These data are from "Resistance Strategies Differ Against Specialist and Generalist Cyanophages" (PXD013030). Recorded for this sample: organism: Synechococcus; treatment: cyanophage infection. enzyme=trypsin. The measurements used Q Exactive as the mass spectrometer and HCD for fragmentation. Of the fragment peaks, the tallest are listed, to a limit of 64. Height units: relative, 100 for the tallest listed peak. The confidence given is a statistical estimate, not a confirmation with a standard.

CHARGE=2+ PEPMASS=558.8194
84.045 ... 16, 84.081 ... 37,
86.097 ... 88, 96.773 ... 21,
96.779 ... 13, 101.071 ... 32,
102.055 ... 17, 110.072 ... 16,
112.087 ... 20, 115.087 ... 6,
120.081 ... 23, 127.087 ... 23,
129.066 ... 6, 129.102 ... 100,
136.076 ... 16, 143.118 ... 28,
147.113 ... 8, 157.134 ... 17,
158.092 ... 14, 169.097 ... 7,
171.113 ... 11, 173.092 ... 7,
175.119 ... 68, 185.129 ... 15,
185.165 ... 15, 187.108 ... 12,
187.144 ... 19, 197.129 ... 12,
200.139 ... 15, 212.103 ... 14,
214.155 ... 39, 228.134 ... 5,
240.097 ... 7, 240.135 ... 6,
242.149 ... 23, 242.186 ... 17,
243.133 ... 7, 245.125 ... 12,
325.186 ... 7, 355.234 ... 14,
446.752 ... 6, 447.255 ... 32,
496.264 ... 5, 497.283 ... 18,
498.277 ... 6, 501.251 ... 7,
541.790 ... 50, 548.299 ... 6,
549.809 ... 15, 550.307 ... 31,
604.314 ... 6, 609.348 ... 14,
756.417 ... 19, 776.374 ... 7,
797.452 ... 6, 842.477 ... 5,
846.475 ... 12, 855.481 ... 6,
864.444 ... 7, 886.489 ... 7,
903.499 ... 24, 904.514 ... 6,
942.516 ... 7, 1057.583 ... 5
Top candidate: [Carbamidomethyl]-RGPQLFVSR
Estimated confidence: 75%
Precursor neutral mass: 1115.624 Da
Ion assignments: imm(L/I) (86.097); y1 (175.119); imm(Q) (101.071); precursor-NH3++ (550.307); y8 (903.499); imm(F) (120.081); imm(R-NH3) (112.087); b6 (756.417); imm(Q-NH3) (84.045); precursor-H2O++ (549.809); b5 (609.348); y1-NH3 (158.092); y7 (846.475); y2-NH3 (245.125); b8 (942.516); y8-NH3 (886.489); b7 (855.481); b4 (496.264)